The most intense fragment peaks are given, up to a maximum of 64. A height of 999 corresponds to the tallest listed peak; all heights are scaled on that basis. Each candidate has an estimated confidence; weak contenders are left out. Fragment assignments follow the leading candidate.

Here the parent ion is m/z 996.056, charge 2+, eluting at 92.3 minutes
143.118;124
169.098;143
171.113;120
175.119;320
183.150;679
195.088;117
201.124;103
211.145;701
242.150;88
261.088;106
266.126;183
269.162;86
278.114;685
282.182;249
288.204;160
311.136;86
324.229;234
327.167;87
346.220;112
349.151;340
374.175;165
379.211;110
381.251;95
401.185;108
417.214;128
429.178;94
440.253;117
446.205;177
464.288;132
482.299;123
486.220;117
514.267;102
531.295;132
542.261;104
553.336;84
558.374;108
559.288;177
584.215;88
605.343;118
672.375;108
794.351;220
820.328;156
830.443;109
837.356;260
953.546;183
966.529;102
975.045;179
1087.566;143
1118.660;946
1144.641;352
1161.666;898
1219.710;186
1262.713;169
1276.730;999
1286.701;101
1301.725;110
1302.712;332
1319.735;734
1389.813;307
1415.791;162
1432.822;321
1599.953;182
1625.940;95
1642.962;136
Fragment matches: 175.12 y1 +R, 346.22 y2 +K(+43.01), 558.37 y4 +LV, 1161.67 y9, 1262.71 y10 +T, 1319.74 y11 +G, 1432.82 y12 +I, 1642.96 y14 +PI, 278.11 b2 +YN, 349.15 b3 +A, 446.21 b4 +P, 559.29 b5 +I, 672.38 b6 +I, 830.44 b8 +GT, 1144.64 y9-NH3, 1301.73 y11-H2O, 1302.71 y11-NH3, 1415.79 y12-NH3, 1625.94 y14-NH3, 261.09 b2-NH3, 429.18 b4-NH3, 542.26 b5-NH3, 531.30 a5, 143.12 internal IG-CO, 169.10 internal AP, 171.11 internal IG, 183.15 internal PI-CO, 211.15 internal PI, 282.18 internal API, 324.23 internal PII, 381.25 internal PIIG, 482.30 internal PIIGT
Proposed peptides:
1. YNAPIIGTPYTLELVK(+43.01)R (prob. 90%)
Calculated mass: 1990.0888 Da | Matched intensity: 58% | Backbone bonds with an ion: 10 of 16 | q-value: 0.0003 | Precursor neutral mass: 1990.097 Da | Residues the ladder does not order: Y1-N2, P9-E13, L14-V15

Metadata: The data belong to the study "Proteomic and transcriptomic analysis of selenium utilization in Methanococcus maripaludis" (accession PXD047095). Taxon: Methanococcus maripaludis. Experimental condition: strain: JJ (DSM 2067); genome: CP026606; material: cells; medium: McSe medium. Protein cleavage by trypsin. The instrument was Q Exactive, and the fragmentation method was HCD.